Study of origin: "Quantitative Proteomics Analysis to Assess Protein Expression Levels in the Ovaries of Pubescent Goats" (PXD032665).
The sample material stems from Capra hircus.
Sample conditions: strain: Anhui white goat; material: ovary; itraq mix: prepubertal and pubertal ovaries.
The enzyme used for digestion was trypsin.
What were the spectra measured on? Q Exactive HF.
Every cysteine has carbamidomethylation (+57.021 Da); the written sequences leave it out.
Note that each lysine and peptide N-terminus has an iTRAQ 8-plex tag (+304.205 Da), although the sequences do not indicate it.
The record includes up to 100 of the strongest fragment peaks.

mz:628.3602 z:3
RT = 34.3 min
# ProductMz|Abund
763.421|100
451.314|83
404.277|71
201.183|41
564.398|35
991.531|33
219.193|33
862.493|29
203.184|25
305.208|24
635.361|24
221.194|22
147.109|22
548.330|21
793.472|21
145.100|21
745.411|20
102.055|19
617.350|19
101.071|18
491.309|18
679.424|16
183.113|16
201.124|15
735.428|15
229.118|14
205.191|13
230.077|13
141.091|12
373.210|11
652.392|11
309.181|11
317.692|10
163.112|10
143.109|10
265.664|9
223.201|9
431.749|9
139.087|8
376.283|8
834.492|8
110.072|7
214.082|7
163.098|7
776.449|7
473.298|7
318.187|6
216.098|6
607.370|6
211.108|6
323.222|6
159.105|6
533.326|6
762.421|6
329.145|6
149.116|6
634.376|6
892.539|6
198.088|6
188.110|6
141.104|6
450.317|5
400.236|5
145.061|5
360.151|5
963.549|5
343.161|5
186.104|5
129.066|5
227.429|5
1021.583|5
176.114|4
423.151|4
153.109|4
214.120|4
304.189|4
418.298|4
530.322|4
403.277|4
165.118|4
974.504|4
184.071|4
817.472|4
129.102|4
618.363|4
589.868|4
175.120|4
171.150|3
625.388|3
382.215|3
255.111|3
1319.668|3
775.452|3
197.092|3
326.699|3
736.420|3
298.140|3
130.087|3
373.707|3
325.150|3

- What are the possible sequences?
  VSGSQVEVNDIK
Estimated confidence: very strong
Runners-up: -

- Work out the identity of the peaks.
  b5 (763.421), y1 (451.314), b1 (404.277), y2 (564.398), b7 (991.531), b6 (862.493), cleaved tag (305.208), b4 (635.361), b3 (548.330), y4 (793.472), b5-H2O (745.411), imm E (102.055), b4-H2O (617.350), imm Q (101.071), b2 (491.309), y3 (679.424), int VE-CO (201.124), a5 (735.428), int VE (229.118), int ND (230.077), a1 (376.283), a6 (834.492), y4-NH3 (776.449), b2-H2O (473.298), int SQ (216.098), a4 (607.370), int VE-H2O (211.108), int VND (329.145), y5 (892.539), int SQ-H2O (198.088), int SG (145.061), int SGSQ (360.151), int EVN (343.161), y6 (1021.583), int VN (214.120), b3-H2O (530.322), b7-NH3 (974.504), b10 (1319.668), y4-H2O (775.452), int EVN-H2O (325.150)